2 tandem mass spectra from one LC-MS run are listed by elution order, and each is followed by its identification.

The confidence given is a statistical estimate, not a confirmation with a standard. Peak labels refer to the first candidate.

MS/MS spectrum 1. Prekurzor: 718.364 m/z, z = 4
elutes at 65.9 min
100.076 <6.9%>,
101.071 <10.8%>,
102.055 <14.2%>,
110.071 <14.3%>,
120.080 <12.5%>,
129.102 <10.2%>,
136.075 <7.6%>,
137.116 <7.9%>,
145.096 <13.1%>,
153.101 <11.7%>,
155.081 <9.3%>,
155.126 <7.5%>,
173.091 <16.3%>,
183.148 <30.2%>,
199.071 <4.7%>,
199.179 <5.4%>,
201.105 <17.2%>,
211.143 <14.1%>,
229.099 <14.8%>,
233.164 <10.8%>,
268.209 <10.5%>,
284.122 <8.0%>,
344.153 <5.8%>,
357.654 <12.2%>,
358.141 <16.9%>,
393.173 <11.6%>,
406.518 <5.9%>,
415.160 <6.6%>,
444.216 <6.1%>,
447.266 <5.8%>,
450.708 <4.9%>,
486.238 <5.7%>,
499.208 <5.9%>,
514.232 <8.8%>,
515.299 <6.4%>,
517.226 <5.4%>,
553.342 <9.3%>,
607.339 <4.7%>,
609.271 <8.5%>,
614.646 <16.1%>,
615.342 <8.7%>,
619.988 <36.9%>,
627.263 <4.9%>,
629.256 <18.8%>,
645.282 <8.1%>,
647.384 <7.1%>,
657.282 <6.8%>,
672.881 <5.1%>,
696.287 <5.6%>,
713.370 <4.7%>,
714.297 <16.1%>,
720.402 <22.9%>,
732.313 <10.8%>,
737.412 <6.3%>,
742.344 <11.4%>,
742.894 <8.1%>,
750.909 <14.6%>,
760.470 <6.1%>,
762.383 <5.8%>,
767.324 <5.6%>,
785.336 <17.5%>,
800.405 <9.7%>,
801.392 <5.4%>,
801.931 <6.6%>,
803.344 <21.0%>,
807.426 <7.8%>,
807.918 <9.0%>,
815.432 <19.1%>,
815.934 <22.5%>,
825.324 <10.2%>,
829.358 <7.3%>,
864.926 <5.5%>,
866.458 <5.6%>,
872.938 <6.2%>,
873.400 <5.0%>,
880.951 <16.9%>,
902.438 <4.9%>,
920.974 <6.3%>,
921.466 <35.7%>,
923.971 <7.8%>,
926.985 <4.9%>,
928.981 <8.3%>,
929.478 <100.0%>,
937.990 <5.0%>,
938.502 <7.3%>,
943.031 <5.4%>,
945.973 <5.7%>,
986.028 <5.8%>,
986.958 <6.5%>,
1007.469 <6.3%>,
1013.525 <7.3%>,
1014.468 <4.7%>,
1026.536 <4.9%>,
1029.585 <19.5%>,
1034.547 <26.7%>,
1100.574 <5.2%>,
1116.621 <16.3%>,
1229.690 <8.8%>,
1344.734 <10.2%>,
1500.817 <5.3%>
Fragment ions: 1100.57 y10, 607.34 y11(2+) +I, 742.89 y14(2+) +GVD, 807.43 y15(2+) +E, 880.95 y16(2+) +M(+15.99), 929.48 y17(2+) +P, 619.99 y17(3+), 986.03 y18(2+) +L, 1034.55 y19(2+) +P, 173.09 b2 +AT, 517.23 b6, 645.28 b7 +Q, 732.31 b8 +S, 803.34 b9 +A, 129.10 y1-18, 155.08 b2-18, 284.12 b3-18, 499.21 b6-18, 627.26 b7-18, 714.30 b8-18, 785.34 b9-18, 145.10 a2, 101.07 imm. Q, 102.06 imm. E
Candidate peptides:
1. ATESGAQSAPLPM(+15.99)EGVDISPKQDEGVLK [fairly high, 90%]
Chemical formula: C121H200N32O46S
Share of listed intensity explained: 34%
Cleavages seen: 12 of 27
Order not fixed by the main ion series: A1-T2, E3-A6, G15-D17, S19-K28

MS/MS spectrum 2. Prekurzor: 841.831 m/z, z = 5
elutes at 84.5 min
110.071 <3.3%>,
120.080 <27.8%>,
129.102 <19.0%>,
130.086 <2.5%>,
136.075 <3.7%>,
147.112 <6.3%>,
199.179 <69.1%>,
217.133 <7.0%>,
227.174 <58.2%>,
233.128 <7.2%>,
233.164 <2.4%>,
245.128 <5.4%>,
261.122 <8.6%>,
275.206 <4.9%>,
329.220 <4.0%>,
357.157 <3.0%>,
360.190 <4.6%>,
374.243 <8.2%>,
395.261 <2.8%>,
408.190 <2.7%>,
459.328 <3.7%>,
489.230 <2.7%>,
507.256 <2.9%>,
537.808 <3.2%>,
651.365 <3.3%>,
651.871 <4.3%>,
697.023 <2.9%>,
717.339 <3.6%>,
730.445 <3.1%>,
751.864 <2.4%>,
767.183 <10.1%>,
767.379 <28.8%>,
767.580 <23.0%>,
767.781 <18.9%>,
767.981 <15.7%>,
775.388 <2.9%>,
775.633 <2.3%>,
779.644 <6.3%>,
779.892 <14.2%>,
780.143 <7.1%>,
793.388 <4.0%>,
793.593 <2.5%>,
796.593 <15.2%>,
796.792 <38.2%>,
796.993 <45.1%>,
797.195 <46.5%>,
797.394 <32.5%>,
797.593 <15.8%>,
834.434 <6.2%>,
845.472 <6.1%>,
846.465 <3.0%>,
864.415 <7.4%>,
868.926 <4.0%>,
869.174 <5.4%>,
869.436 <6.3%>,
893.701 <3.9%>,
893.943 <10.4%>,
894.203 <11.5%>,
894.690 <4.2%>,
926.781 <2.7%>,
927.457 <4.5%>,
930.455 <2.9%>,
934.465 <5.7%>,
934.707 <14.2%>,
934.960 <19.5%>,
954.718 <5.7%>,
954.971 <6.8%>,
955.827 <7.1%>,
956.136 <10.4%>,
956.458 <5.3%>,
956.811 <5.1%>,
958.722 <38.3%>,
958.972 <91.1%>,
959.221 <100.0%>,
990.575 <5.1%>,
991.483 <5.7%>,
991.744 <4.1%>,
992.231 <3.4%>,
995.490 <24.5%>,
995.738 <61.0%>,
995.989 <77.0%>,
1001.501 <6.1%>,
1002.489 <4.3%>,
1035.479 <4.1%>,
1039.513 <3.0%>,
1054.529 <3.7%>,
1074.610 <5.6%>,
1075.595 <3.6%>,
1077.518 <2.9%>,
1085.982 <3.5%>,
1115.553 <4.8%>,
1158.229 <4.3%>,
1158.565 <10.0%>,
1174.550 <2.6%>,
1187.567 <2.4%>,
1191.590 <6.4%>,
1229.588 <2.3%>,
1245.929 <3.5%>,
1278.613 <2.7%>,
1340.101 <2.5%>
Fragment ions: 147.11 y1 +K, 275.21 y2 +K, 459.33 y4 +AI, 730.45 y7 +AAE, 845.47 y8 +D, 1074.61 y10 +TK, 537.81 y10(2+), 651.37 y12(2+) +QV, 926.78 y25(3+), 955.83 y26(3+) +S, 1001.50 y27(3+) +H, 1077.52 y29(3+) +DL, 1158.23 y31(3+) +EL, 767.18 y34(5+) +PYV, 796.59 y35(5+) +F, 227.17 b2 +LI, 374.24 b3 +F, 930.46 b24(3+), 129.10 y1-18, 130.09 y1-17, 1278.61 b22-18(2+), 199.18 a2, 110.07 imm. H, 120.08 imm. F, 136.08 imm. Y, 651.87 y12(2+) iso1, 767.38 y34(5+) iso1, 767.58 y34(5+) iso2, 767.78 y34(5+) iso3, 796.79 y35(5+) iso1, 796.99 y35(5+) iso2, 797.20 y35(5+) iso3, 1158.57 y31(3+) iso1
Candidate peptides:
1. LIFPYVELDLHSYDLGIENRDATNDQVTKDAAEAIKK [fairly high, 90%]
Chemical formula: C187H294N48O62
Share of listed intensity explained: 39%
Cleavages seen: 15 of 36
Order not fixed by the main ion series: P4-V6, E7-L8, D9-L10, Y13-N24, Q26-V27, T28-K29, A31-E33, A34-I35

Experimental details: The sample material stems from Homo sapiens. The study asks which proteins lenalidomide targets for ubiquitination and degradation in myeloid cells relevant to del(5q) myelodysplastic syndrome. Triplex SILAC-labelled cells treated with DMSO or lenalidomide at several doses were mixed and analysed both after diGly (K-ε-GG) ubiquitin remnant enrichment and at the whole proteome level, each with two label-swapped replicates and basic reversed-phase fractionation. Sample conditions: extract: whole proteome; method: triplex SILAC (light/medium/heavy), basic reversed-phase fractionation, Q Exactive; silac mix: light lenalidomide 1 uM, medium lenalidomide 10 uM, heavy DMSO; fraction: 23. Enzyme: trypsin. These are HCD spectra.